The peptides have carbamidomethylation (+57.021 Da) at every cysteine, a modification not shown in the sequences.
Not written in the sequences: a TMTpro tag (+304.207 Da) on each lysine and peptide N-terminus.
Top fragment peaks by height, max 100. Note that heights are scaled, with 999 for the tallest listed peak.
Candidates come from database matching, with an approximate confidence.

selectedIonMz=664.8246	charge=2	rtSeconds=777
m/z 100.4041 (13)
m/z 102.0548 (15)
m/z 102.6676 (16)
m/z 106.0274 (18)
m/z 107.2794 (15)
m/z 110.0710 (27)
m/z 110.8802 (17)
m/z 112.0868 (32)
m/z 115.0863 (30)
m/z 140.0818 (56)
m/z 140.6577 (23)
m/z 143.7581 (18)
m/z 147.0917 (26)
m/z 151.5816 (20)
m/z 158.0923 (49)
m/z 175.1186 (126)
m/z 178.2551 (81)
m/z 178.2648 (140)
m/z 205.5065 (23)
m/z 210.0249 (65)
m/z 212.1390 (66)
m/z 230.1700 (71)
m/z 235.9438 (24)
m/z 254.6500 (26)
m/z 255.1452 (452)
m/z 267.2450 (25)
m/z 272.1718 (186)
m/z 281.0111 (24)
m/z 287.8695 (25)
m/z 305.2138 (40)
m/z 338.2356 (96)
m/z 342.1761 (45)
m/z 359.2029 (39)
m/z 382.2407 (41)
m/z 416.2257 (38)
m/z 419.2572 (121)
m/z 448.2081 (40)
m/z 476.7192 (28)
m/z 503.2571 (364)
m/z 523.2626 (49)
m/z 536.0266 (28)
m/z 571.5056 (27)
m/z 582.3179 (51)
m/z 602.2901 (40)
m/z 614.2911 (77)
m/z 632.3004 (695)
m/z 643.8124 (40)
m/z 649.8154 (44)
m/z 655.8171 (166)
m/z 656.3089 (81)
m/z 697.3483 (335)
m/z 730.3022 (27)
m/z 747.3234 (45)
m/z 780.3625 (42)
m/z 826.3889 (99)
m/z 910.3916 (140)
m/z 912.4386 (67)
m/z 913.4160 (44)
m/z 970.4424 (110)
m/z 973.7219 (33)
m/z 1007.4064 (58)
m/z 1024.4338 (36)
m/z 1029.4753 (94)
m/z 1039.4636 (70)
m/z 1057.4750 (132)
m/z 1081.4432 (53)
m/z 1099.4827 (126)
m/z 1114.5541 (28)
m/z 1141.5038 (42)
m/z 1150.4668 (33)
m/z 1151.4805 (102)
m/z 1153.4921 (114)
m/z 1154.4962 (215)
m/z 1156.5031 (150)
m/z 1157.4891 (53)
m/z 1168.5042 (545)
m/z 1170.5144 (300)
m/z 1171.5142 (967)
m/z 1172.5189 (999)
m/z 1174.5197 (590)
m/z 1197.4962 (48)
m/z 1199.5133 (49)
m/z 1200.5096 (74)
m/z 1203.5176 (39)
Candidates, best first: {"NYDESGSPR": "99%"}
Chemical formula: C49[13C]7H86N14[15N]2O21; Calculated monoisotopic mass: 1327.6329 Da; Precursor mass error: +1.3 ppm; Matched intensity: 38%; Bond coverage: 8 of 8; Protein match: COP9 signalosome complex subunit 2 (Cops2, P61202); Position in protein: 264-272; Species: Mus musculus; Order taken from the database: none
Peak assignments:
175.12 → y1 +R
272.17 → y2 +P
359.20 → y3 +S
416.23 → y4 +G
503.26 → y5 +S
632.30 → y6 +E
747.32 → y7 +D
910.39 → y8 +Y
419.26 → b1 +N
582.32 → b2 +Y
697.35 → b3 +D
826.39 → b4 +E
913.42 → b5 +S
970.44 → b6 +G
1057.48 → b7 +S
158.09 → y1-NH3
255.15 → y2-NH3
342.18 → y3-NH3
614.29 → y6-H2O
730.30 → y7-NH3
1039.46 → b7-H2O
1029.48 → a7
655.82 → parent-H2O²⁺
656.31 → parent-NH3²⁺
102.05 → immonium E
112.09 → immonium R-NH3
305.21 → intact tag

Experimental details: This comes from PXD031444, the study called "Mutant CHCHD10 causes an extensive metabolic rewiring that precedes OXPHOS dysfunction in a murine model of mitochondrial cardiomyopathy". The material is from Mus musculus. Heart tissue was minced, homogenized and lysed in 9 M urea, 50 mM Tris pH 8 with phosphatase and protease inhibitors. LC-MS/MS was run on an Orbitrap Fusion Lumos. Sample conditions: material: heart. The peptides come from proteins digested with trypsin. Data were collected with HCD fragmentation on Orbitrap Fusion Lumos.